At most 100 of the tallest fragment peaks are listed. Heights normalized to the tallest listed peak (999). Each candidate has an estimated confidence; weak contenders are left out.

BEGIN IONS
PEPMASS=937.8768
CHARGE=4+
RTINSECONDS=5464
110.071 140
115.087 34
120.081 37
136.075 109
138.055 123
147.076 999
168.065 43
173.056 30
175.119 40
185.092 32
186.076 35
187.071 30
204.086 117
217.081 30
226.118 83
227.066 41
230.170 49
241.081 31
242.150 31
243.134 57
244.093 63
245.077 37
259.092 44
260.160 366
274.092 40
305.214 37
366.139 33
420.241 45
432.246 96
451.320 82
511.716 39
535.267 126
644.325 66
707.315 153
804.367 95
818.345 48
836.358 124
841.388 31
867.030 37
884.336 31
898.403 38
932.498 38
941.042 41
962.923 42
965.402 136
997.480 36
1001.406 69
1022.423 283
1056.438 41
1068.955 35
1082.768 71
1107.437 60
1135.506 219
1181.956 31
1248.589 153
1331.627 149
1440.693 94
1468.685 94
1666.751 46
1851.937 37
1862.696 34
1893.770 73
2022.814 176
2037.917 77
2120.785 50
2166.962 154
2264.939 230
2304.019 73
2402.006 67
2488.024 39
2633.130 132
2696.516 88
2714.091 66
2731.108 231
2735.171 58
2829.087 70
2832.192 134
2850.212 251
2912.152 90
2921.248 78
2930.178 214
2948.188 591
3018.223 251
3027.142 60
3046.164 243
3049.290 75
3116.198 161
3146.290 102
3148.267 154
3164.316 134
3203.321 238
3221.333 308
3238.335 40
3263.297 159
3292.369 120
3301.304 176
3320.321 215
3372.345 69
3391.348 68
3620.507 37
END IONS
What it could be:
- [TMTpro]-DDGDEEGLLT[Phospho]HS[Phospho]EEELEHSQDTDAEDGALQ	99%
Elemental formula: C139[13C]7H225N37[15N]2O72P2
Theoretical neutral mass: 3747.4794 Da
Explained intensity: 51%
Cleavages seen: 15 of 29
Measured neutral mass: 3747.478 Da
Assigned peaks:
* 110.071 = H immonium
* 147.076 = y1
* 173.056 = int(DG)
* 187.071 = int(EG)
* 217.081 = int(DT)
* 227.066 = int(DE-H2O)
* 241.081 = int(EE-H2O)
* 242.150 = y2-H2O
* 243.134 = y2-NH3
* 244.093 = int(QD)
* 245.077 = int(DE)
* 259.092 = int(EE)
* 260.160 = y2
* 305.214 = intact tag
* 420.241 = b1
* 535.267 = b2
* 707.315 = b4
* 818.345 = y8
* 836.358 = b5
* 965.402 = b6
* 1022.423 = b7
* 1135.506 = b8
* 1181.956 = b17++
* 1248.589 = b9
* 1331.627 = b10-H3PO4
* 1468.685 = b11-H3PO4
* 1862.696 = b13
* 1893.770 = b14-H3PO4
* 2022.814 = b15-H3PO4
* 2120.785 = b15
* 2264.939 = b17-H3PO4
* 2402.006 = b18-H3PO4
* 2948.188 = b23-H3PO4
* 3046.164 = b23
* 3148.267 = b25-H3PO4
* 3263.297 = b26-H3PO4
* 3320.321 = b27-H3PO4
* 3391.348 = b28-H3PO4

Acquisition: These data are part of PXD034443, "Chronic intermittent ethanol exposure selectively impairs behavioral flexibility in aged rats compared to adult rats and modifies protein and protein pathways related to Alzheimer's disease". Organism: Rattus norvegicus. Sample details: material: hippocampus; time: young adult (8 weeks old at start); extract: phosphopeptide enrichment; tmt mix: ethanol gavage and water gavage rats; fraction: 3. The proteins were cleaved with trypsin. The peptides were measured on Q Exactive HF.